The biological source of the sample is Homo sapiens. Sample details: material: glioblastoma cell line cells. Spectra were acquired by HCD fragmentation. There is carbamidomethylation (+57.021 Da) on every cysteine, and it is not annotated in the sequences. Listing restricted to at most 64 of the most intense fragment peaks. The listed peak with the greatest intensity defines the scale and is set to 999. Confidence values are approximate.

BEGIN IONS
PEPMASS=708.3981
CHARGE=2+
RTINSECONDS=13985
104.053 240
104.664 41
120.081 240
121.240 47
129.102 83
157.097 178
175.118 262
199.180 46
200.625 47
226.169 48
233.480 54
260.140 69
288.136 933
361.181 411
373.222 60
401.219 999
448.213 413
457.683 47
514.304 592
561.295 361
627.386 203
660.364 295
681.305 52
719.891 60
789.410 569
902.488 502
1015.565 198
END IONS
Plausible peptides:
#1 [Carbamyl]-LMLLLEVISGER [99%]
Theoretical neutral mass: 1414.7854 Da
Interpreted peaks: 401.219 (b3), 288.136 (b2), 514.304 (b4), 789.410 (y7), 902.488 (y8), 448.213 (y4), 361.181 (y3), 561.295 (y5), 660.364 (y6), 175.118 (y1), 104.053 (imm(M)), 627.386 (b5), 1015.565 (y9), 157.097 (b1), 129.102 (a1), 260.140 (a2), 373.222 (a3)